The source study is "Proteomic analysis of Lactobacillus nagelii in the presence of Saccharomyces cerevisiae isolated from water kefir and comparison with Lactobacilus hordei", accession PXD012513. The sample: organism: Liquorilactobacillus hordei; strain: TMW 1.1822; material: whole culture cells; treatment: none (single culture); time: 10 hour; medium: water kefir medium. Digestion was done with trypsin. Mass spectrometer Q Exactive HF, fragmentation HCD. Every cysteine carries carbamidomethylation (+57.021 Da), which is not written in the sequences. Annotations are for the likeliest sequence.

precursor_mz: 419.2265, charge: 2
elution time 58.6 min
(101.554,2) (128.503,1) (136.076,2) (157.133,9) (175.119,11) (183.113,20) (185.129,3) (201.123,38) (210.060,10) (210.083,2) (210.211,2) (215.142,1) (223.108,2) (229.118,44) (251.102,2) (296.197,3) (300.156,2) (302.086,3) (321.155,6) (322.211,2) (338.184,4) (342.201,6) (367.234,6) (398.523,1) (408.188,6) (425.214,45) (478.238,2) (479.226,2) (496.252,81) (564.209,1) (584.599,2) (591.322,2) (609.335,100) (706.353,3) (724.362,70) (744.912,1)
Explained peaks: y1 (175.119); y2 (338.184); y3 (425.214); y4 (496.252); y5 (609.335); y6 (724.362); b2 (229.118); b3 (342.201); y2-NH3 (321.155); y3-NH3 (408.188); y4-H2O (478.238); y4-NH3 (479.226); y5-H2O (591.322); y6-H2O (706.353); a2 (201.123); int(LA-CO) (157.133); int(LA) (185.129); int(SY-CO) (223.108); int(SY) (251.102); int(DLA) (300.156); Imm-Y (136.076)
Rank 1: LDLASYR (prob. 99%)
Modified residues: none
Calculated mass: 836.4392 Da
Mass error: -0.9 ppm
Explained intensity: 88%
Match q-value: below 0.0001
Measured neutral mass: 836.438 Da
Order taken from the database: none